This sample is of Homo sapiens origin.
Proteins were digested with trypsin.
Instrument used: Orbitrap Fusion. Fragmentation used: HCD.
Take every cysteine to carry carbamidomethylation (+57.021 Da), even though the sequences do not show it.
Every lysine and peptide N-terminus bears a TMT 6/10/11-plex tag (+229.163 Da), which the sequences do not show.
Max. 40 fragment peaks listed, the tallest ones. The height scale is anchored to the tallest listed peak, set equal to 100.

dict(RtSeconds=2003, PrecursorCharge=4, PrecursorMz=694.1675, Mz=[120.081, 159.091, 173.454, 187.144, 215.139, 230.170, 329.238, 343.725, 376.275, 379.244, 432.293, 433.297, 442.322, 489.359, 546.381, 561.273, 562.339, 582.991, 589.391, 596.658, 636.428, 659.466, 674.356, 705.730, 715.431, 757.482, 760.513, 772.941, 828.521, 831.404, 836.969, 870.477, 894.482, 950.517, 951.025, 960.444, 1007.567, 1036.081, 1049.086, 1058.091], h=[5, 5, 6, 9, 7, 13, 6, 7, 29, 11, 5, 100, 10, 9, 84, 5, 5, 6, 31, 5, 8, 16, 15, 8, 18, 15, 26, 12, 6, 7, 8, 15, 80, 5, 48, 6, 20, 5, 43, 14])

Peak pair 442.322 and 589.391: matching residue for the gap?
With a residue mass of 147.068, phenylalanine (F) matches the gap of 147.069.

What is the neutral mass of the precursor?
The neutral mass is 2772.641 Da, from (m/z − 1.00728) × 4.

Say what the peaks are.
376.275 = y1 +K; 433.297 = y2 +G; 546.381 = y3 +I; 659.466 = y4 +I; 760.513 = y5 +T; 329.238 = b1 +V; 442.322 = b2 +I; 589.391 = b3 +F; 757.482 = b5 +PA; 828.521 = b6 +A; 715.431 = b9^2+ +EDK; 772.941 = b10^2+ +D; 836.969 = b11^2+ +Q; 894.482 = b12^2+ +D; 951.025 = b13^2+ +L; 1007.567 = b14^2+ +I; 1058.091 = b15^2+ +T; 1036.081 = y15-NH3^2+; 1049.086 = b15-H2O^2+; 187.144 = internal IT-CO; 215.139 = internal IT; 120.081 = immonium F; 230.170 = cleaved tag

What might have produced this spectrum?
VIFPAAEDKDQDLITIIGK
Confidence in the match: 0.99

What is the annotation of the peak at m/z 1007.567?
At m/z 1007.567 the ion is b14^2+, which denotes the first 14 residues (VIFPAAEDKDQDLI), charge 2+.

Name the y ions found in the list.
y1, y2, y3, y4 and y5.

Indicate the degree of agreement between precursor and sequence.
The error is +5.9 ppm, given a calculated m/z of 694.1634.